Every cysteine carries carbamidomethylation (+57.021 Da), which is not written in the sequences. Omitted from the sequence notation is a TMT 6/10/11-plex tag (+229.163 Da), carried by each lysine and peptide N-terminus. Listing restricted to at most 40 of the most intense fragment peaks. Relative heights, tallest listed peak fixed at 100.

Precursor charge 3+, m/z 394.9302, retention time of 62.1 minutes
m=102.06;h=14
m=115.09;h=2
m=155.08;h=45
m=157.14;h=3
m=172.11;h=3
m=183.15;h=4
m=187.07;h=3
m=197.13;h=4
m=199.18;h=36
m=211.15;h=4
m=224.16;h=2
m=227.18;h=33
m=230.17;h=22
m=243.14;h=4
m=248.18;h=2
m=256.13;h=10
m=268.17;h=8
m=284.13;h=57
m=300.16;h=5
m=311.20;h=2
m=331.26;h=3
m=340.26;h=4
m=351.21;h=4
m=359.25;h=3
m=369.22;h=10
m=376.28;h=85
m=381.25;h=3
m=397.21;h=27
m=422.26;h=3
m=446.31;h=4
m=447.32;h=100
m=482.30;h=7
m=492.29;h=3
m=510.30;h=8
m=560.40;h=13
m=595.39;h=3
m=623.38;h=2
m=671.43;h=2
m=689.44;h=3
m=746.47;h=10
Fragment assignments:
y1 376.28
y2 447.32
y2(2+) 224.16
y3 560.40
b4 623.38
y1-NH3 359.25
cleaved tag 230.17
Likeliest peptide: PPQALAK (confidence 30%); else QPPAIAK (confidence 30%)
More than one peptide fits the precursor and some of the fragments.
Measured neutral mass: 1181.769 Da

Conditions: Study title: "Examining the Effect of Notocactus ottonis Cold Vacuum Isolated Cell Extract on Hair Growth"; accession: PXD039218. Sample conditions: organism: Mus musculus; material: skin; treatment: vehicle (propylene glycol, ethanol, water); time: 1 week; fraction: 4. Digest: trypsin. The instrument in this experiment was Q Exactive; ions were fragmented by HCD.